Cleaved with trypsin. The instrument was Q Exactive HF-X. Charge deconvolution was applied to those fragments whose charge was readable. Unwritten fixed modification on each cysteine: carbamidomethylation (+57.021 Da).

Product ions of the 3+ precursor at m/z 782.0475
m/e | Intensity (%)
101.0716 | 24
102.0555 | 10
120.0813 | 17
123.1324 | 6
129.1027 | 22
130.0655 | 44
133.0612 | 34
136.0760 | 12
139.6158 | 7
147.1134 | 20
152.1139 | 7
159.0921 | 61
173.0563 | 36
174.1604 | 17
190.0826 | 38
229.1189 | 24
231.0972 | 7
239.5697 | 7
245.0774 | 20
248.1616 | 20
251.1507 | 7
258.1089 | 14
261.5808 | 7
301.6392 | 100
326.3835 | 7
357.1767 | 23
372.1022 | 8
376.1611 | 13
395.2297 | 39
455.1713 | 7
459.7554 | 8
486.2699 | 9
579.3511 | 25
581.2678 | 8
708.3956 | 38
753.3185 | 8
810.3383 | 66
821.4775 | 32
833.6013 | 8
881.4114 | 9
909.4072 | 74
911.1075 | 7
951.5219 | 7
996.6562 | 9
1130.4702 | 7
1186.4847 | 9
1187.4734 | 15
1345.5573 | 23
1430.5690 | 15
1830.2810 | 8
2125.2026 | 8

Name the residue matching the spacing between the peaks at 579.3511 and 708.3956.
The match is glutamate (E): gap 129.0445, residue mass 129.0426.

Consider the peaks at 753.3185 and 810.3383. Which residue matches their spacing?
Subtraction gives 57.0198, which matches the residue mass of glycine (G) (57.0215).

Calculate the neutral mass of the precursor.
2343.121 Da. Working: subtract the proton mass 1.00728 from the m/z, then multiply by 3.

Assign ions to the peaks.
{"147.1134": "y1", "248.1616": "y2", "395.2297": "y3", "579.3511": "y5", "708.3956": "y6", "821.4775": "y7", "251.1507": "b2", "581.2678": "b5", "753.3185": "b7", "810.3383": "b8", "909.4072": "b9", "129.1027": "y1-H2O", "881.4114": "a9", "101.0716": "imm(Q)", "102.0555": "imm(E)", "120.0813": "imm(F)"}

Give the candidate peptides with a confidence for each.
{"LHDTNGDGVLDEQELEALFTK": "99%"}

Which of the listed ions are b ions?
b2, b5, b7, b8 and b9.

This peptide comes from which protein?
Nucleobindin-1 (nucb1.L, A0A8J0T8A3), residues 278 to 298; the same sequence is also encoded elsewhere (other genes: 3).

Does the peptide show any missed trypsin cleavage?
Missed sites: 0.

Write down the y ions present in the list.
y1, y2, y3, y5, y6 and y7.